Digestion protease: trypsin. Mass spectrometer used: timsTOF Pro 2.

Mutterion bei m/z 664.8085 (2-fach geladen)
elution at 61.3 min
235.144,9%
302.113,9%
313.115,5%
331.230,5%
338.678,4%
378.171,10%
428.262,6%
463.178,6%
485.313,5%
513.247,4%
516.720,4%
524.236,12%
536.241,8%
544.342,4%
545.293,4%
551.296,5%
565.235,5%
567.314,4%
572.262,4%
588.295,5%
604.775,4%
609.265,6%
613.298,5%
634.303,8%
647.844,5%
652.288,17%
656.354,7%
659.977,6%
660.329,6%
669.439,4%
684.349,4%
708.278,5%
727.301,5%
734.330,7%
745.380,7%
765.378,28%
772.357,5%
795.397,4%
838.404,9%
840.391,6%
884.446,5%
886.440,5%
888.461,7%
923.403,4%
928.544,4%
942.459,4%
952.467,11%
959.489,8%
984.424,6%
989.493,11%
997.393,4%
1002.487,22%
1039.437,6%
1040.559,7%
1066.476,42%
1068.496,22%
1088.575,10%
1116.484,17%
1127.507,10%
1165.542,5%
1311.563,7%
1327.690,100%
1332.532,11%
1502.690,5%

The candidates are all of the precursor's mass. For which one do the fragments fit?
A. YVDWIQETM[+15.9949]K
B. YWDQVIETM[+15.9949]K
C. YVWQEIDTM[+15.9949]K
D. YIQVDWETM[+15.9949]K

Candidate A: YVDWIQETM[+15.9949]K. In terms of matched b and y ions, the counts are 6 for A, 2 for B, 2 for C and 2 for D.

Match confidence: very strong, 99%
Marked peaks: 235.144 -> a2, 378.171 -> b3, 524.236 -> y4, 588.295 -> y5-CH4SO, 652.288 -> y5, 765.378 -> y6, 1002.487 -> y8-CH4SO, 1066.476 -> y8, 1165.542 -> y9